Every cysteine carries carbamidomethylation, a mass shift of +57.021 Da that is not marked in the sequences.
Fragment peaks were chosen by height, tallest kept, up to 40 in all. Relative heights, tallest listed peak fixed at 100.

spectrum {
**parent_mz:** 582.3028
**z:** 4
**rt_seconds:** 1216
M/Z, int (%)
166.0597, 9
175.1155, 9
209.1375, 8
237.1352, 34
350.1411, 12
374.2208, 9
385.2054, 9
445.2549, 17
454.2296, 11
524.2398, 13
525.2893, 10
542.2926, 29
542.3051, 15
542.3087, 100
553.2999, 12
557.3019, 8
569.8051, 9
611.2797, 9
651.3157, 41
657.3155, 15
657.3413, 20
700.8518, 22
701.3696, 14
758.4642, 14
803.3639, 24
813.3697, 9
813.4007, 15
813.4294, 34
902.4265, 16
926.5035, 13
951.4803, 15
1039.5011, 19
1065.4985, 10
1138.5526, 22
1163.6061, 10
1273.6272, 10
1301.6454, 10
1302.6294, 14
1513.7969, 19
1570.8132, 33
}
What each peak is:
175.1155	y1+
209.1375	a2+
237.1352	b2+
374.2208	y3+
445.2549	y4+
454.2296	internal-PGLGE
525.2893	y5-NH3+
542.3051	y5+
553.2999	internal-PGLGEV
557.3019	b16+++
651.3157	b12++
657.3413	y6+
700.8518	b13++
813.4294	y8+
926.5035	y9+
1039.5011	b10+
1138.5526	b11+
1163.6061	precursor++
1301.6454	b12+
1513.7969	b14+
1570.8132	b15+
Match: VHPDHPGLGEVYVLGVDPAAQR - 99%
Monoisotopic mass: 2325.1866 Da
Precursor mass error: -1.9 ppm
Bonds covered: 12 of 21
Measured neutral mass: 2325.182 Da

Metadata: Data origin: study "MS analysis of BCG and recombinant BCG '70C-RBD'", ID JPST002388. The sample: organism: Mycobacterium bovis BCG; medium: Sauton medium; extract: SDS-PAGE gel band, in-gel trypsin digest. The peptides result from digestion with trypsin. The mass spectrometer was TripleTOF 5600.